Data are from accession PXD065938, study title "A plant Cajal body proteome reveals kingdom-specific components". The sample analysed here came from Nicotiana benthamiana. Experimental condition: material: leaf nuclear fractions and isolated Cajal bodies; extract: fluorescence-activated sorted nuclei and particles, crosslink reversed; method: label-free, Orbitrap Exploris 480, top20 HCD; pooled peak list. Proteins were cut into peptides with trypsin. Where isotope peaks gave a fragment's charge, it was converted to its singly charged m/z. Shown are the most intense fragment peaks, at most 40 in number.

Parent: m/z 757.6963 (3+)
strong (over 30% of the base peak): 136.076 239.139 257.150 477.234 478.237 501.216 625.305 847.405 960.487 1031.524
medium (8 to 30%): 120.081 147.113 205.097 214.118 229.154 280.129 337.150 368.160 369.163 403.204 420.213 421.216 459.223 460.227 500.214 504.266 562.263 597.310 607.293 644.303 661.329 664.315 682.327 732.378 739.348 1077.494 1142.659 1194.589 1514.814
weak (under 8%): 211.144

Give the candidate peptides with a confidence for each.
VNYANVSTNNYALDEVEEVK
Confidence in the match: 99%
Also possible: none found

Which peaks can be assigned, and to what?
136.076 (imm Y), 147.113 (y1), 214.118 (b2), 229.154 (y2-NH3), 504.266 (y4), 562.263 (b5), 644.303 (b6-NH3), 661.329 (b6), 732.378 (y6), 847.405 (y7), 960.487 (y8), 1031.524 (y9), 1077.494 (b10), 1194.589 (y10)

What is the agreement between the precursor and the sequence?
Theoretical m/z 757.6974; mass error -1.4 ppm.

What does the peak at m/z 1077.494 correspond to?
That peak, m/z 1077.494, is b10: the first 10 residues (VNYANVSTNN), charge 1+.

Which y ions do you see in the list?
y1, y4, y6, y7, y8, y9 and y10.

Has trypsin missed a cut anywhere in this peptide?
Missed cleavages: none.